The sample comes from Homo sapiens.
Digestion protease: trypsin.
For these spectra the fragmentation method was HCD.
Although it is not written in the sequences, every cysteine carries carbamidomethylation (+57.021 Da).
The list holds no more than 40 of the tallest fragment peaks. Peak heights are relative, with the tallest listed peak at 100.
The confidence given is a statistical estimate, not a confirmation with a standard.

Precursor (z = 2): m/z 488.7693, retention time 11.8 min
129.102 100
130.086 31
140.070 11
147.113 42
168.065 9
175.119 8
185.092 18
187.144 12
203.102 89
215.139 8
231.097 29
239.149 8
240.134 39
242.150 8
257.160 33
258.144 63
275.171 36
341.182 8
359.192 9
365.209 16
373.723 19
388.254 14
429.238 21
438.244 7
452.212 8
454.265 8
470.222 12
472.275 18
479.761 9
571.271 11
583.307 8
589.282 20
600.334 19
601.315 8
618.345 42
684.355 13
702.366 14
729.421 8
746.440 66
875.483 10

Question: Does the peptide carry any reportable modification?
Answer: No modification to report.

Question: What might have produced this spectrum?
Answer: TEKETIQK [99%]

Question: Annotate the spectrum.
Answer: 147.11 [y1]; 275.17 [y2]; 388.25 [y3]; 618.35 [y5]; 746.44 [y6]; 373.72 [y6++]; 875.48 [y7]; 438.24 [y7++]; 231.10 [b2]; 359.19 [b3]; 589.28 [b5]; 702.37 [b6]; 129.10 [y1-H2O]; 130.09 [y1-NH3]; 257.16 [y2-H2O]; 258.14 [y2-NH3]; 472.28 [y4-NH3]; 600.33 [y5-H2O]; 601.32 [y5-NH3]; 365.21 [y6-NH3++]; 429.24 [y7-H2O++]; 341.18 [b3-H2O]; 470.22 [b4-H2O]; 571.27 [b5-H2O]; 684.36 [b6-H2O]; 203.10 [a2]; 479.76 [precursor-H2O++]; 187.14 [internal-TI-CO]; 215.14 [internal-TI]; 242.15 [internal-IQ]